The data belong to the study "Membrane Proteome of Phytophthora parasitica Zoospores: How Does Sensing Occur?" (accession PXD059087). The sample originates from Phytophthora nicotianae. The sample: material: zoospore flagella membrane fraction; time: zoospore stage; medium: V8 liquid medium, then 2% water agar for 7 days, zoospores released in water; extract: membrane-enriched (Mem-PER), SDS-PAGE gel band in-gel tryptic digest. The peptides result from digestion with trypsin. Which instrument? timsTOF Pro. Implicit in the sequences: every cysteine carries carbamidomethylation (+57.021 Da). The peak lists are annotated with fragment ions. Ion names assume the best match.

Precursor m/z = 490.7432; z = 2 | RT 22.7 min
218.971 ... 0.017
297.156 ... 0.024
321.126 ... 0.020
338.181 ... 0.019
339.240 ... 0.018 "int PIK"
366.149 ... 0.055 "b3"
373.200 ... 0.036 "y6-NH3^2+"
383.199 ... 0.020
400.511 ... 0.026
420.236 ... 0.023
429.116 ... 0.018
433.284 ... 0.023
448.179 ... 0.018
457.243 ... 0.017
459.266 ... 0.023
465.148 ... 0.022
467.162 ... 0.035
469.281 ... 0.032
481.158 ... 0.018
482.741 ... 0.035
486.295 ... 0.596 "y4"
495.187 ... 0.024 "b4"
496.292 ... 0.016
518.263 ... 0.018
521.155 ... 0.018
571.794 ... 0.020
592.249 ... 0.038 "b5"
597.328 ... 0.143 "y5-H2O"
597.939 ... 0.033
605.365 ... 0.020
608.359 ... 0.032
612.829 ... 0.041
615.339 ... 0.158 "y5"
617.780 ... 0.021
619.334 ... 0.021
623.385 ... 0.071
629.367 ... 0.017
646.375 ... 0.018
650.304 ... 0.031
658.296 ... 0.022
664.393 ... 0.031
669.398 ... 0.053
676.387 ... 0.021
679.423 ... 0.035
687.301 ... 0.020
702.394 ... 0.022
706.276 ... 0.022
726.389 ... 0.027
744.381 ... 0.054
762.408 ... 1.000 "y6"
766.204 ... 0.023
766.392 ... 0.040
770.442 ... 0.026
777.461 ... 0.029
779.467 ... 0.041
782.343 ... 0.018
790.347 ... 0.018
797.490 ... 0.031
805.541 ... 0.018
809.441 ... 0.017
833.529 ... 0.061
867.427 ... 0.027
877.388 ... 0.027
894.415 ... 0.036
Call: SMFEPIKE
Conf.: 0.95
Chemical formula: C44H69N9O14S | Explained intensity: 58% | Bond coverage: 4 of 7 | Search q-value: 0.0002 | Observed mass: 979.472 Da | Termini: one end was not made by the enzyme